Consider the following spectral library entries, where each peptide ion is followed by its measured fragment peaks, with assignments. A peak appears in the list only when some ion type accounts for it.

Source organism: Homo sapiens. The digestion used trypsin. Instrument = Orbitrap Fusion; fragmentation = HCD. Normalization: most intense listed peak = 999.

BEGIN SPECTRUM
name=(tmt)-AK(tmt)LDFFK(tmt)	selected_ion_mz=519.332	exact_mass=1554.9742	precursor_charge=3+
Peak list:
230.170	502 [intact tag]
376.275	999 [y_1]
443.792	932 [b_4²⁺]
523.345	160 [y_2]
590.859	74 [b_6²⁺]
670.413	552 [y_3]
785.439	109 [y_4]
898.525	81 [y_5]
END SPECTRUM
Match probability: 99%

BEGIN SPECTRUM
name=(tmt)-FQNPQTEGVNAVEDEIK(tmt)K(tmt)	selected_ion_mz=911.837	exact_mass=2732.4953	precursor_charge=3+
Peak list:
226.118	85 [PQ internal]
230.170	814 [intact tag]
349.243	117 [a_1]
367.270	94 [y_2²⁺]
376.276	331 [y_1]
377.238	331 [b_1]
423.812	94 [y_3²⁺]
488.334	620 [y_4²⁺]
505.297	395 [b_2]
545.849	219 [y_5²⁺]
591.347	146 [a_3]
610.368	87 [y_6²⁺]
619.340	999 [b_3]
659.902	164 [y_7²⁺]
695.422	94 [y_8²⁺]
733.533	242 [y_2]
752.444	189 [y_9²⁺]
830.488	287 [y_11²⁺]
844.452	343 [b_5]
846.614	157 [y_3]
895.008	116 [y_12²⁺]
905.832	289 [p-H2O³⁺]
906.165	830 [p-NH3³⁺]
975.661	207 [y_4]
1049.083	75 [y_15-H2O²⁺]
1058.087	625 [y_15²⁺]
1074.542	294 [b_7]
1090.687	266 [y_5]
1115.102	180 [y_16²⁺]
1131.563	245 [b_8]
1219.730	521 [y_6]
1230.631	253 [b_9]
1318.801	249 [y_7]
1344.679	116 [b_10]
1389.833	178 [y_8]
1415.722	88 [b_11]
1503.879	297 [y_9]
1659.972	133 [y_11]
1758.846	221 [b_14]
END SPECTRUM
Match probability: 99%